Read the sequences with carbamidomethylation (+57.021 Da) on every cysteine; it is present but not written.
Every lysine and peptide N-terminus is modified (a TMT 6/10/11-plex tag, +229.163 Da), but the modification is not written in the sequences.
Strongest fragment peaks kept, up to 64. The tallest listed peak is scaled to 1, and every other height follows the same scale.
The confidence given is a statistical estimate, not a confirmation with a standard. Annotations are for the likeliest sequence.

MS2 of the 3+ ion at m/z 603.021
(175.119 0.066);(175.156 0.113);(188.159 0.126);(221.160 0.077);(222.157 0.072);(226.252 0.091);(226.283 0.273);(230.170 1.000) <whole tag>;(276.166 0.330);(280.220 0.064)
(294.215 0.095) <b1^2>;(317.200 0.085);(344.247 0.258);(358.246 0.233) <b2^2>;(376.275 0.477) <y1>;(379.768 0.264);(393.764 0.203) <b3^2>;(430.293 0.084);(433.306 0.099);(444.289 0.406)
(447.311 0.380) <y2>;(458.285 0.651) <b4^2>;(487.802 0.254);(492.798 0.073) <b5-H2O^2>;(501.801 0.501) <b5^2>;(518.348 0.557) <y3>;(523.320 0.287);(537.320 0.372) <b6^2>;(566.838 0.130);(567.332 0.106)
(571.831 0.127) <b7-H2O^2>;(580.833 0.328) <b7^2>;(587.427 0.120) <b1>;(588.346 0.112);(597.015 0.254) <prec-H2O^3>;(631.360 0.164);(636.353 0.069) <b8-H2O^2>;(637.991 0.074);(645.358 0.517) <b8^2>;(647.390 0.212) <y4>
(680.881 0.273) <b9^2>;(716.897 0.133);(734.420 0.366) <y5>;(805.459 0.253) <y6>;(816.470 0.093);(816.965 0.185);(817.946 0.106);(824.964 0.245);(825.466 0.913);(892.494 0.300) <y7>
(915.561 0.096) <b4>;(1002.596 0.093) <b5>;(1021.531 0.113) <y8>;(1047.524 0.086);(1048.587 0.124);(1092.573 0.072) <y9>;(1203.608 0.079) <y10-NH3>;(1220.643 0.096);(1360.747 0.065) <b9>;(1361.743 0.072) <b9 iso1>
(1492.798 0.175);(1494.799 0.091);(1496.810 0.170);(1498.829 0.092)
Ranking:
* KQAESASEAAK	firm
Calculated monoisotopic mass: 1806.0456 Da
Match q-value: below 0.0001
Protein match: B-cell receptor-associated protein 31 (BCAP31, P51572)
Protein positions: 138-148
Protein's organism: Homo sapiens
Measured neutral mass: 1806.041 Da
Stretches of unproven order: none

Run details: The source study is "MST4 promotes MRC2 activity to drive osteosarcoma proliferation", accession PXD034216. The sample was prepared from Homo sapiens. Digestion was done with trypsin. Run on Orbitrap Fusion, fragmented with HCD.